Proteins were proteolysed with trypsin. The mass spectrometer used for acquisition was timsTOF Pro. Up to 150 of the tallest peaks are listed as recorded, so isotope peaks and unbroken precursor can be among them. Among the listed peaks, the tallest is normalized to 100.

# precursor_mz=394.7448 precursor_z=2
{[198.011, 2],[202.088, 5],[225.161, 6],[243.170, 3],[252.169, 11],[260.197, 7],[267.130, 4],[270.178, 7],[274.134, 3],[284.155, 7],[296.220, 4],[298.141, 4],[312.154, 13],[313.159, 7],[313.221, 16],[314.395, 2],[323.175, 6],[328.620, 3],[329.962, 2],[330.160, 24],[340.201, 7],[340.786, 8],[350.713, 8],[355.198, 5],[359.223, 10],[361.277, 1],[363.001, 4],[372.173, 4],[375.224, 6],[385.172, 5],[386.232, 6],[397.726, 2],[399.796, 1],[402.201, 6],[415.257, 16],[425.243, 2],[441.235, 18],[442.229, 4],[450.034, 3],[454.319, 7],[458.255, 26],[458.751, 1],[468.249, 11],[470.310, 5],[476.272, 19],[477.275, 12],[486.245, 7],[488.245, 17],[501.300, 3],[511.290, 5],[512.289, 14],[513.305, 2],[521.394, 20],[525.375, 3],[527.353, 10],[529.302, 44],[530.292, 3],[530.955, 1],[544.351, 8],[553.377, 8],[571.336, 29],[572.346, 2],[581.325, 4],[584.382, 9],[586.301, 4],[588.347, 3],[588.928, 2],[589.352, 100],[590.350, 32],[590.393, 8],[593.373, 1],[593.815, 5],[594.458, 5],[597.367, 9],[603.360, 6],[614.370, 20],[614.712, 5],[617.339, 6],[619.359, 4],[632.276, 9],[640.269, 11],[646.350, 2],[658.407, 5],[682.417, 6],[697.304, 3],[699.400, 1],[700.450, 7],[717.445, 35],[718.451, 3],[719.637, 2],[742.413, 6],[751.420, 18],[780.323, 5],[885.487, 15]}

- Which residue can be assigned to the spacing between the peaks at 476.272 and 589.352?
  With a residue mass of 113.084, leucine or isoleucine (L/I) matches the gap of 113.080.

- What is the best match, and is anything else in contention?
  AKLTDIK
Est. probability: 95%

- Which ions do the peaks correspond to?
  243.170 = y2-NH3, 260.197 = y2, 313.221 = b3, 350.713 = y6-NH3²⁺, 359.223 = y6²⁺, 375.224 = y3, 386.232 = parent-NH3²⁺, 458.255 = y4-H2O, 476.272 = y4, 477.275 = y4 iso1, 501.300 = a5, 511.290 = b5-H2O, 529.302 = b5, 571.336 = y5-H2O, 589.352 = y5, 590.350 = y5 iso1, 717.445 = y6, 718.451 = y6 iso1

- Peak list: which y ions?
  y2, y3, y4, y5 and y6.

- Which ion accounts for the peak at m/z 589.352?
  It is y5 at m/z 589.352: the last 5 residues (LTDIK), charge 1+.

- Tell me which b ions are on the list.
  b3 and b5.

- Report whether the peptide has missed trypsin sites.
  1 found, after K2.